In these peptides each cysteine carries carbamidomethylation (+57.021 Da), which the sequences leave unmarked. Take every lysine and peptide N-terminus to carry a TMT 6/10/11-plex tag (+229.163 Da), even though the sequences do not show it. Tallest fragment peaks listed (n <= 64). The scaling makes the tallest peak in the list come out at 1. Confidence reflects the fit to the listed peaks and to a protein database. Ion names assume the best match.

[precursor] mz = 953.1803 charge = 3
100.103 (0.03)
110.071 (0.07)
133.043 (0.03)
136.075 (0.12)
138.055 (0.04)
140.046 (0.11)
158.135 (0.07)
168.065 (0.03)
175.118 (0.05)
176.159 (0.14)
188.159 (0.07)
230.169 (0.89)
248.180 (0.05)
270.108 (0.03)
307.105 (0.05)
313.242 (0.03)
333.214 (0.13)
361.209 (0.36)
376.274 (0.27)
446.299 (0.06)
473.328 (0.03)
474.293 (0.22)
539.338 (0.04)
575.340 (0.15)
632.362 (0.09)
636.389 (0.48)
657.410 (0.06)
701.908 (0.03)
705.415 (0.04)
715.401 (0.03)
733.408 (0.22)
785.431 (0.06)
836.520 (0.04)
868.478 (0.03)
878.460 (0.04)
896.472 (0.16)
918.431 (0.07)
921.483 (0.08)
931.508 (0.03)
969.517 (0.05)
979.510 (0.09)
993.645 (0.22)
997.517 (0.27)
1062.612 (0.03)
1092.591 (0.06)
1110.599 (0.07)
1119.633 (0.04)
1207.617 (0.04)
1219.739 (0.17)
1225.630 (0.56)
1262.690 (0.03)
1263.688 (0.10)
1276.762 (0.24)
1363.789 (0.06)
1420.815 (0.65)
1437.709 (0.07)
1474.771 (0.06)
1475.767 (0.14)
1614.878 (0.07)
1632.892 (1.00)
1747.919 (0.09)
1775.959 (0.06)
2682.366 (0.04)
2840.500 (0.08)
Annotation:
376.274 → y1
539.338 → y2
636.389 → y3
993.645 → y4
1219.739 → y6
1276.762 → y7
1363.789 → y8
1420.815 → y9
1632.892 → y11
1747.919 → y12
361.209 → b1
474.293 → b2
575.340 → b3
632.362 → b4
733.408 → b5
896.472 → b6
997.517 → b7
1110.599 → b8
1225.630 → b9
1437.709 → b11
701.908 → y9-H2O++
1614.878 → y11-H2O
715.401 → b5-H2O
878.460 → b6-H2O
979.510 → b7-H2O
1092.591 → b8-H2O
1207.617 → b9-H2O
333.214 → a1
446.299 → a2
705.415 → a5
868.478 → a6
969.517 → a7
270.108 → int. PDG
136.075 → immonium Y
230.169 → intact tag
Likeliest peptide: MITGTYTIDPDGSGPEKPYK (0.99)
Mass error: +0.1 ppm; Intensity explained: 80%; Bond coverage: 17 of 19; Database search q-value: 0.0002; Residues whose order the peaks leave open: P10-D11, P15-E16

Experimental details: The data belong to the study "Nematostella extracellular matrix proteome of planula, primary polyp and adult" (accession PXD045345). Sample: Nematostella vectensis. Recorded for this sample: material: decellularized mesoglea (extracellular matrix). Protease: trypsin. Data were collected on Q Exactive.